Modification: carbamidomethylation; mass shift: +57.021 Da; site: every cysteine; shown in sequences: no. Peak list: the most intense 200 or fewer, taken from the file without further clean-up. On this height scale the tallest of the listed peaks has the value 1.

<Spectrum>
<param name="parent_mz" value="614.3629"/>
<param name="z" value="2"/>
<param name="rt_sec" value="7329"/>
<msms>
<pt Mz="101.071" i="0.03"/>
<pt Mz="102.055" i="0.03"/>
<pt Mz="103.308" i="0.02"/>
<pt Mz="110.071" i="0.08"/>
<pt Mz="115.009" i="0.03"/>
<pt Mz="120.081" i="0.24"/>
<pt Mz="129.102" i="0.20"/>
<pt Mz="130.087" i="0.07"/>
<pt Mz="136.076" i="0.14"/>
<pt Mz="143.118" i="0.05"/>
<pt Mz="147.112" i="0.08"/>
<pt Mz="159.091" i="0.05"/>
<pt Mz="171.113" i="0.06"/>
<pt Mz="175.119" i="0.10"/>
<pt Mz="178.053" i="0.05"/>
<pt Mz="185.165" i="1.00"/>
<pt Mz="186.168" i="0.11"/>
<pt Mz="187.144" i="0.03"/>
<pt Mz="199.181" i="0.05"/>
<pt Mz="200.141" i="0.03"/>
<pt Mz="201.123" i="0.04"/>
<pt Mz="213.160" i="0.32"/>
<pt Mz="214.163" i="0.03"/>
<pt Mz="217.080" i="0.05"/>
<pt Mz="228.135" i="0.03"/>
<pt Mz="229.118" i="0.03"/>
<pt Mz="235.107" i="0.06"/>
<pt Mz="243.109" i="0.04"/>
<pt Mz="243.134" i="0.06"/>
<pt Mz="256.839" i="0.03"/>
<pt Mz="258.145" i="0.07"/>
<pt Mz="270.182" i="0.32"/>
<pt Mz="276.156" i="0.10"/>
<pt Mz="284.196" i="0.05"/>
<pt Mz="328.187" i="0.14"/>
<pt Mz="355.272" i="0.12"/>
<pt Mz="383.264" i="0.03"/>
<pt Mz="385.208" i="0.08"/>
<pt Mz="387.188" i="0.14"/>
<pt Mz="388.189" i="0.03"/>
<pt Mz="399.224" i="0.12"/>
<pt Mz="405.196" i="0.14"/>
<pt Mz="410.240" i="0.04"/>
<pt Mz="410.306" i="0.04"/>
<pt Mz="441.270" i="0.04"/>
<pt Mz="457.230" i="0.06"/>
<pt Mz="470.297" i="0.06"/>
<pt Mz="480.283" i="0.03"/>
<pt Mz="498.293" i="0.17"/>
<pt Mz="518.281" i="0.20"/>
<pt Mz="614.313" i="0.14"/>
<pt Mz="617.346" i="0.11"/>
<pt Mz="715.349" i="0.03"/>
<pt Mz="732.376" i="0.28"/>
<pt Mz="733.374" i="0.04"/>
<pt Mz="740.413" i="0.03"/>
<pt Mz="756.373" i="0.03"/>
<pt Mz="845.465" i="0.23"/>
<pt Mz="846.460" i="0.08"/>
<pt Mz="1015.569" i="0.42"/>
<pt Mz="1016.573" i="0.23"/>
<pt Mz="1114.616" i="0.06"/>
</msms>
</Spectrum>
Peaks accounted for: 147.112 -> y1; 276.156 -> y2; 617.346 -> y5; 732.376 -> y6; 845.465 -> y7; 1015.569 -> y9; 1114.616 -> y10; 213.160 -> b2; 270.182 -> b3; 383.264 -> b4; 129.102 -> y1-H2O; 130.087 -> y1-NH3; 258.145 -> y2-H2O; 715.349 -> y6-NH3; 185.165 -> a2; 355.272 -> a4; 143.118 -> int GL-CO; 171.113 -> int GL; 201.123 -> int ID-CO; 229.118 -> int ID; 284.196 -> int GLI; 399.224 -> int GLID; 457.230 -> int DIID; 102.055 -> E immonium; 186.168 -> a2 M+1; 214.163 -> b2 M+1; 733.374 -> y6 M+1; 1016.573 -> y9 M+1
Proposed sequence: LVGLIDIIDEK
Chance of being right: 99%
Other contenders: none close
Elemental formula: C56H98N12O18
Monoisotopic mass: 1226.7122 Da
Precursor error: -0.8 ppm
Share of listed intensity explained: 63%
Backbone bonds with an ion: 8 of 10
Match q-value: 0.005
Measured neutral mass: 1226.711 Da

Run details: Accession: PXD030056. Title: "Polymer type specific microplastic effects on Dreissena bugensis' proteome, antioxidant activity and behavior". Sample origin: Dreissena rostriformis bugensis. Sample conditions: material: digestive gland. Proteolysis: trypsin. Tandem mass spectra were obtained on Q Exactive HF-X.